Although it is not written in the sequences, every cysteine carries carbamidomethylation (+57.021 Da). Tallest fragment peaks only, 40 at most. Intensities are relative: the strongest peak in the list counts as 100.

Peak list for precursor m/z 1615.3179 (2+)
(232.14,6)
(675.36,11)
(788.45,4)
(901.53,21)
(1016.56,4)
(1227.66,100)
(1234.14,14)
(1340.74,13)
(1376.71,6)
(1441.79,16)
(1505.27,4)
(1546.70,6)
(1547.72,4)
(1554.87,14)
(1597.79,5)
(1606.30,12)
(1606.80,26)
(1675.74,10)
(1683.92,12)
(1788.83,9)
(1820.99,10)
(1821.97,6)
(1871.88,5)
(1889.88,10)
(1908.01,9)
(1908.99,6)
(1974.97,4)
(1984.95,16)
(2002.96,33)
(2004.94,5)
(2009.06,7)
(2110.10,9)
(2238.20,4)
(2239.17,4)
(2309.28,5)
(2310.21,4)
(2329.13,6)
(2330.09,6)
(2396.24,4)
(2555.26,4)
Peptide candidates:
1) GYWAGLDASAQTTSHELTIPNDLIGCIIGR	confident
Modifications: only the fixed ones
Elemental formula: C141H221N39O46S
Precursor mass error: +10.5 ppm
Explained intensity: 88%
Cleavages seen: 18 of 29
Order taken from the database: G1-Y2, W3-A4, G5-D7, S9-Q11, P20-N21, G25-I28, G29-R30
Peaks accounted for:
ion	m/z
y2	232.14
y6	675.36
y7	788.45
y8	901.53
y9	1016.56
y11	1227.66
y23^2	1234.14
y12	1340.74
y26^2	1376.71
y13	1441.79
y28^2	1505.27
b15	1546.70
y14	1554.87
p-H2O^2	1606.30
p-NH3^2	1606.80
b16	1675.74
y15	1683.92
b17	1788.83
y16	1820.99
b18-H2O	1871.88
b18	1889.88
y17	1908.01
a19	1974.97
b19-H2O	1984.95
b19	2002.96
y18	2009.06
y19	2110.10
y22	2396.24
b24	2555.26

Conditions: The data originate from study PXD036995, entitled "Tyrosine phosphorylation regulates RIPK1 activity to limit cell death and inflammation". The material is from Homo sapiens. The peptides result from digestion with trypsin. The instrument in this experiment was Orbitrap Fusion; ions were fragmented by HCD.